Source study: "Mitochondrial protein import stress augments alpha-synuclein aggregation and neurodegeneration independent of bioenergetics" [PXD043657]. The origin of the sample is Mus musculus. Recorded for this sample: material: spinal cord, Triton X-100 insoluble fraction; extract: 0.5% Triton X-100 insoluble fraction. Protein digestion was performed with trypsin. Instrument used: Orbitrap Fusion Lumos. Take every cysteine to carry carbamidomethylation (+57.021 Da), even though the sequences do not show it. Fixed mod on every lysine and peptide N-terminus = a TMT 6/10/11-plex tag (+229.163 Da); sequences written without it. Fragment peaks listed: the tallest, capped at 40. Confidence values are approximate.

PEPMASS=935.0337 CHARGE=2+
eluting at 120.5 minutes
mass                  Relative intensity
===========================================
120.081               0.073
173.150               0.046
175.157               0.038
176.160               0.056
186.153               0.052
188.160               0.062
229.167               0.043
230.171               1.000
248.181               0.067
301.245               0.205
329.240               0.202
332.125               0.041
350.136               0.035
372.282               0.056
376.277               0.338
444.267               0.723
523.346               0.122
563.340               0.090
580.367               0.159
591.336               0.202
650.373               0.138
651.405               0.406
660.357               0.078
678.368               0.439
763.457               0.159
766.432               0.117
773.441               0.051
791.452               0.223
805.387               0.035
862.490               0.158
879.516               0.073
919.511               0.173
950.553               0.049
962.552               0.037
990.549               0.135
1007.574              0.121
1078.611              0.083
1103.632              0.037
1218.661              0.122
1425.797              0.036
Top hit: VDFSLAGALN[+0.9840]AGFK
Conf.: 0.99
Modifications: deamidation on N10
Molecular formula: C81[13C]8H139N17[15N]2O24
Precursor mass error: +4.2 ppm
Share of listed intensity explained: 93%
Neutral mass: 1868.053 Da
Order taken from the database: none
Peak identities: imm F = 120.081, whole tag = 230.171, a_1 = 301.245, b_1 = 329.240, internal-DFS-H2O = 332.125, internal-DFS = 350.136, y_1 = 376.277, b_2 = 444.267, y_2 = 523.346, a_3 = 563.340, y_3 = 580.367, b_3 = 591.336, a_4 = 650.373, y_4 = 651.405, b_4-H2O = 660.357, b_4 = 678.368, a_5 = 763.457, y_5 = 766.432, b_5-H2O = 773.441, b_5 = 791.452, b_6 = 862.490, y_6 = 879.516, b_7 = 919.511, y_7 = 950.553, a_8 = 962.552, b_8 = 990.549, y_8 = 1007.574, y_9 = 1078.611, b_9 = 1103.632, b_10 = 1218.661, y_12 = 1425.797